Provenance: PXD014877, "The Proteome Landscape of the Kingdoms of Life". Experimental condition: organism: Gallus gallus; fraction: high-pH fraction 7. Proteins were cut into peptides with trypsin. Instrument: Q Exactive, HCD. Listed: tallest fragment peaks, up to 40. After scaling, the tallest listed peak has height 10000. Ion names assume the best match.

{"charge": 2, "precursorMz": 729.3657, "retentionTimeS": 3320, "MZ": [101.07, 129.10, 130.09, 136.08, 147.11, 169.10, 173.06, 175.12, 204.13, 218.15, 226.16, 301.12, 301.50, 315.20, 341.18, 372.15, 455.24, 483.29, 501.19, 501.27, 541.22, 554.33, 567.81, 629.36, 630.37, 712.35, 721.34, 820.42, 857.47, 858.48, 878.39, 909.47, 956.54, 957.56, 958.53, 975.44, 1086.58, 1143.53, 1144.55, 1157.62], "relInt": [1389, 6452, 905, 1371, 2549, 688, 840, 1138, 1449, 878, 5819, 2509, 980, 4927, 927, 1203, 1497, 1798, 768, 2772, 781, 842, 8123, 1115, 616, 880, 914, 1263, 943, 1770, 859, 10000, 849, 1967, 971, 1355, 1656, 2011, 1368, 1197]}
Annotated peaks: y(1) = 147.11, y(2) = 218.15, y(3) = 315.20, y(5) = 483.29, y(6) = 554.33, y(9) = 909.47, y(9)^2 = 455.24, y(11)^2 = 567.81, b(9) = 975.44, b(11) = 1143.53, y(1)-H2O = 129.10, y(1)-NH3 = 130.09, AP internal = 169.10, PK internal = 226.16, DPK internal = 341.18, imm(Q) = 101.07
Candidates, best first:
* [-17.0265]-QPDPKPEEAPAPAK (99%)
PTMs: cyclisation to pyroglutamate on the N-terminus; Theoretical neutral mass: 1456.7198 Da; Bond coverage: 7 of 13; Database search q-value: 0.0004; Organism: Gallus gallus; Precursor neutral mass: 1456.717 Da